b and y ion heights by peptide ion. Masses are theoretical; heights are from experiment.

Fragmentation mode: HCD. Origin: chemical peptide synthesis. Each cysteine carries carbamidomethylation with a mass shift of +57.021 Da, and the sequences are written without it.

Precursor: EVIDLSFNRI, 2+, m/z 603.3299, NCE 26
```text
132.102  1.0 (y1)
229.118  68.0 (b2)
288.203  3.0 (y2)
342.202  11.0 (b3)
375.219  3.0 (y6^2)
402.246  11.0 (y3)
457.229  16.0 (b4)
489.274  12.0 (y8^2)
537.783  1.0 (b9^2)
549.314  33.0 (y4)
570.313  5.0 (b5)
636.346  100.0 (y5)
657.345  2.0 (b6)
749.430  41.0 (y6)
864.457  93.0 (y7)
977.541  68.0 (y8)
```

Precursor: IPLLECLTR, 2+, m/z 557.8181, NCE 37
```text
175.119  9.0 (y1)
211.144  53.0 (b2)
276.167  4.0 (y2)
324.228  12.0 (b3)
389.251  4.0 (y3)
437.312  1.0 (b4)
501.276  28.0 (y8^2)
549.281  25.0 (y4)
678.324  48.0 (y5)
791.408  100.0 (y6)
904.492  64.0 (y7)
1001.545  27.0 (y8)
```

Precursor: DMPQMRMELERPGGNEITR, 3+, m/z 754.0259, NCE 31
```text
175.119  61.5 (y1)
247.075  7.7 (b2)
389.251  23.1 (y3)
422.220  30.8 (y8^2)
500.270  46.2 (y9^2)
621.333  61.5 (y11^2)
685.855  7.7 (y12^2)
709.323  61.5 (b11^2)
746.379  15.4 (y7)
751.375  23.1 (y13^2)
843.432  100.0 (y8)
936.414  38.5 (b16^2)
992.956  7.7 (b17^2)
1019.411  15.4 (b8)
1043.479  15.4 (b18^2)
1261.537  7.7 (b10)
```

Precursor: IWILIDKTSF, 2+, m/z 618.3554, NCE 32
```text
166.086  8.0 (y1)
253.118  5.0 (y2)
300.171  100.0 (b2)
354.166  2.0 (y3)
413.255  23.0 (b3)
482.261  12.0 (y4)
526.339  6.0 (b4)
597.288  23.0 (y5)
710.372  27.0 (y6)
754.450  2.0 (b6)
823.456  35.0 (y7)
936.540  31.0 (y8)
983.592  2.0 (b8)
1122.619  4.0 (y9)
```

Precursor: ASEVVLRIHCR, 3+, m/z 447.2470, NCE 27
```text
159.076  13.0 (b2)
175.119  4.0 (y1)
288.119  4.0 (b3)
371.200  4.0 (y5^2)
387.187  1.0 (b4)
427.743  12.0 (y6^2)
472.209  2.0 (y3)
477.277  44.0 (y7^2)
526.811  67.0 (y8^2)
585.293  2.0 (y4)
591.332  100.0 (y9^2)
634.848  74.0 (y10^2)
```

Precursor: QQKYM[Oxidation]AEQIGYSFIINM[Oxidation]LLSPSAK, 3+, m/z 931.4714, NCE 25
```text
147.113  5.0 (y1)
218.150  10.0 (y2)
257.124  5.0 (b2)
305.182  5.0 (y3)
402.235  90.0 (y4)
489.267  100.0 (y5)
512.232  10.0 (b8^2)
545.302  5.0 (y10^2)
597.285  10.0 (b10^2)
602.351  20.0 (y6)
675.378  5.0 (y12^2)
678.816  10.0 (b11^2)
715.435  10.0 (y7)
722.332  10.0 (b12^2)
795.867  15.0 (b13^2)
852.409  15.0 (b14^2)
862.470  10.0 (y8)
976.513  40.0 (y9)
1023.456  5.0 (b8)
1039.490  10.0 (b17^2)
1089.597  45.0 (y10)
1096.032  5.0 (b18^2)
1136.541  5.0 (b9)
1152.574  10.0 (b19^2)
1196.090  10.0 (b20^2)
1202.681  20.0 (y11)
1349.750  10.0 (y12)
1436.782  15.0 (y13)
1656.867  5.0 (y15)
```

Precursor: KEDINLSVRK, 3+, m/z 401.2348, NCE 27
```text
147.113  3.0 (y1)
201.645  2.0 (y3^2)
245.161  14.0 (y4^2)
258.145  4.0 (b2)
300.653  3.0 (b5^2)
301.703  11.0 (y5^2)
303.214  6.0 (y2)
358.724  5.0 (y6^2)
373.172  12.0 (b3)
400.711  1.0 (b7^2)
402.282  34.0 (y3)
415.266  7.0 (y7^2)
472.780  8.0 (y8^2)
486.256  20.0 (b4)
489.314  100.0 (y4)
528.296  10.0 (b9^2)
537.301  19.0 (y9^2)
600.299  16.0 (b5)
602.398  20.0 (y5)
713.383  3.0 (b6)
716.441  6.0 (y6)
```

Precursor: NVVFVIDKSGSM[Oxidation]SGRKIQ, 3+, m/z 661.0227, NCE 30
```text
147.076  45.8 (y1)
214.119  76.0 (b2)
260.160  4.2 (y2)
313.187  39.6 (b3)
418.226  3.1 (y7^2)
460.255  8.3 (b4)
533.769  6.2 (y10^2)
559.324  4.2 (b5)
597.817  20.8 (y11^2)
655.330  32.3 (y12^2)
711.872  44.8 (y13^2)
761.406  50.0 (y14^2)
834.941  100.0 (y15^2)
835.445  93.8 (y7)
861.454  4.2 (b16^2)
884.475  95.8 (y16^2)
979.499  6.2 (y9)
1066.531  9.4 (y10)
```

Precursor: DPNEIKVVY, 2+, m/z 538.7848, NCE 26
```text
182.081  100.0 (y1)
213.087  8.0 (b2)
281.150  25.0 (y2)
327.130  8.0 (b3)
349.179  3.0 (b6^2)
380.218  3.0 (y3)
398.714  16.0 (b7^2)
432.745  6.0 (y7^2)
448.248  26.0 (b8^2)
456.173  26.0 (b4)
481.271  30.0 (y8^2)
508.313  17.0 (y4)
569.257  22.0 (b5)
621.397  26.0 (y5)
697.352  14.0 (b6)
750.440  13.0 (y6)
796.420  72.0 (b7)
864.483  20.0 (y7)
895.488  77.0 (b8)
```

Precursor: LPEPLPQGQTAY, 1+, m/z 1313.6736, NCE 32
```text
182.081  1.0 (y1)
211.144  13.0 (b2)
354.166  3.0 (y3)
437.239  22.0 (b4)
482.225  2.0 (y4)
539.246  4.0 (y5)
550.324  16.0 (b5)
647.376  1.0 (b6)
667.305  2.0 (y6)
764.357  100.0 (y7)
775.435  8.0 (b7)
832.456  3.0 (b8)
877.441  4.0 (y8)
960.515  4.0 (b9)
974.494  16.0 (y9)
1061.563  2.0 (b10)
1132.600  2.0 (b11)
1200.589  4.0 (y11)
```

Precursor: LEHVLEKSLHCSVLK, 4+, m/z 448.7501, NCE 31
```text
147.113  62.0 (y1)
240.134  13.0 (b4^2)
243.134  26.0 (b2)
260.197  33.0 (y2)
303.668  5.0 (y5^2)
357.871  2.0 (y9^3)
359.265  5.0 (y3)
372.197  30.0 (y6^2)
380.193  47.0 (b3)
396.224  2.0 (b10^3)
428.739  9.0 (y7^2)
438.580  3.0 (y11^3)
446.297  20.0 (y4)
449.568  4.0 (b11^3)
471.603  2.0 (y12^3)
472.255  25.0 (y8^2)
478.578  7.0 (b12^3)
479.261  33.0 (b4)
517.289  100.0 (y13^3)
536.303  34.0 (y9^2)
560.303  37.0 (y14^3)
593.833  10.0 (b10^2)
600.824  25.0 (y10^2)
606.328  46.0 (y5)
657.366  54.0 (y11^2)
706.900  43.0 (y12^2)
717.364  9.0 (b12^2)
721.388  6.0 (b6)
743.387  30.0 (y6)
766.898  8.0 (b13^2)
856.471  5.0 (y7)
943.503  17.0 (y8)
1071.598  2.0 (y9)
```

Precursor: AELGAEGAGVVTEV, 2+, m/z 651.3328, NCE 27
```text
118.086  44.4 (y1)
201.087  69.4 (b2)
247.129  45.8 (y2)
314.171  27.8 (b3)
348.177  76.4 (y3)
371.193  26.4 (b4)
442.230  30.6 (b5)
447.245  16.7 (y4)
571.272  26.4 (b6)
628.294  16.7 (b7)
699.331  23.6 (b8)
731.393  12.5 (y8)
756.352  41.7 (b9)
855.421  100.0 (b10)
954.489  52.8 (b11)
1055.537  27.8 (b12)
```